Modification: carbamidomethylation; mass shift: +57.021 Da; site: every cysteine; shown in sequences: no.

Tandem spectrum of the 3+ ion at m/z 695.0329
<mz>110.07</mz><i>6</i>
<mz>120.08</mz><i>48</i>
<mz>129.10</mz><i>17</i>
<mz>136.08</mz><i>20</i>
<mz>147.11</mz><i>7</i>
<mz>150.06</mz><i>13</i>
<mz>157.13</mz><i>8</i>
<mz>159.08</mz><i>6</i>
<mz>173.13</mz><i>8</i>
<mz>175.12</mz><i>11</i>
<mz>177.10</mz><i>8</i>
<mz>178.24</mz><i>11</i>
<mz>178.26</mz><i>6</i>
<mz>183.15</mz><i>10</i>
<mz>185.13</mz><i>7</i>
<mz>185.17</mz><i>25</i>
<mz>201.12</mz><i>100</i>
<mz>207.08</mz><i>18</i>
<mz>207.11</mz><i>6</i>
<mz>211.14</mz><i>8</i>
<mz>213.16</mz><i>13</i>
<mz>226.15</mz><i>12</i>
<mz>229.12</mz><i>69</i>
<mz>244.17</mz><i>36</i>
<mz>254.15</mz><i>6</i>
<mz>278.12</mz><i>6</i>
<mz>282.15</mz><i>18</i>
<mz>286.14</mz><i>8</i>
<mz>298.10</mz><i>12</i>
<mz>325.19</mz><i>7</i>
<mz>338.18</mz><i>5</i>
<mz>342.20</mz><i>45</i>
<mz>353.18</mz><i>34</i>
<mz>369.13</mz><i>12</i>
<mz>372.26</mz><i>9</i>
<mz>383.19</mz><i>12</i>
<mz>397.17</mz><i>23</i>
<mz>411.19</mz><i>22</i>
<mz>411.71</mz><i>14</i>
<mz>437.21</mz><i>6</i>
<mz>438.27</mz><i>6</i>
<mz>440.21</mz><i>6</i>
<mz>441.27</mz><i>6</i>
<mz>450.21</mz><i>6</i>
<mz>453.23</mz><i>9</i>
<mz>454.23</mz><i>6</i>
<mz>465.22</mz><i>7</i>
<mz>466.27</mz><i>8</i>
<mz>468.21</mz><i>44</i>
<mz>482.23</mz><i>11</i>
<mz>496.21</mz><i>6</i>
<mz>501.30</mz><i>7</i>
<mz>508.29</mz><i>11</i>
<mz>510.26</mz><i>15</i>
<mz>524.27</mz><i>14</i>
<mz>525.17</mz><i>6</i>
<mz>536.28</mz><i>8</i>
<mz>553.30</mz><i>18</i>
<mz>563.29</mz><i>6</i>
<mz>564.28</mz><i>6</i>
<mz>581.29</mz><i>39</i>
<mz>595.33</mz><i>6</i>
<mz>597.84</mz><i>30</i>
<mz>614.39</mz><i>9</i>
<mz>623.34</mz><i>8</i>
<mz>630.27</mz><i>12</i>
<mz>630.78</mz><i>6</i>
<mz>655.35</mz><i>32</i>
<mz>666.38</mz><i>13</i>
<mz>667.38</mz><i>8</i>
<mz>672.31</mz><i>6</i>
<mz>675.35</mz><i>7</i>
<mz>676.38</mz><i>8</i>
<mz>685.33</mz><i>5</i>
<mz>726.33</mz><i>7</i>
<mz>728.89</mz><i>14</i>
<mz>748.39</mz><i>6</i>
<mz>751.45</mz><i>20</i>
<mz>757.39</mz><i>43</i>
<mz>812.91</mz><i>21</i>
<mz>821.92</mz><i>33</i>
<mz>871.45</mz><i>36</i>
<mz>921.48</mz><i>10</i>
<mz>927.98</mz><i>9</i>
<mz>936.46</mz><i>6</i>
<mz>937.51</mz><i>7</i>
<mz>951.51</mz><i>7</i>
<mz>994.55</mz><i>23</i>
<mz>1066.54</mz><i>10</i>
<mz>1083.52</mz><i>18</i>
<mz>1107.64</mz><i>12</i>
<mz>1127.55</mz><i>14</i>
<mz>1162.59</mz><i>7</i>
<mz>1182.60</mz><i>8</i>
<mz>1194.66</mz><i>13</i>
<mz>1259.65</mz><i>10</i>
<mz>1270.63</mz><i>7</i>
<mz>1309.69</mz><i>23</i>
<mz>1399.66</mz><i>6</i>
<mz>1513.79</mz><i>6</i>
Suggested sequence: DIIVEGFN[Deamidated]SLGWHLEKPK, probability 99%
Modifications: deamidation on N8; Cleavages seen: 16 of 17; Protein's organism: Moorella thermoacetica; Precursor neutral mass: 2082.077 Da; Residues the ladder does not order: D1-I2
Matched peaks:
201.12 → a2
229.12 → b2
120.08 → F immonium
342.20 → b3
757.39 → y13²⁺
244.17 → y2
871.45 → y15²⁺
821.92 → y14²⁺
655.35 → y11²⁺
597.84 → y10²⁺
185.17 → int IV-CO
1309.69 → y11
994.55 → y8
812.91 → y14-H2O²⁺
751.45 → y6
129.10 → y1-H2O
728.89 → y12²⁺
213.16 → int IV
1194.66 → y10
226.15 → y2-H2O
1107.64 → y9
508.29 → int HLEK
614.39 → y5
927.98 → y16²⁺
372.26 → y3
286.14 → int VEG
147.11 → y1
501.30 → y4
937.51 → y7
441.27 → b4
1513.79 → y13
748.39 → y13-H2O²⁺
110.07 → H immonium

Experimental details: Biological source: Moorella thermoacetica ATCC 39073. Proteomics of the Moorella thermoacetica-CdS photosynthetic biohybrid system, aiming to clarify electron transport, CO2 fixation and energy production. Sample details: strain: ATCC 39073. Peptides were generated by digestion with trypsin. Acquisition: HCD on Orbitrap Fusion Lumos.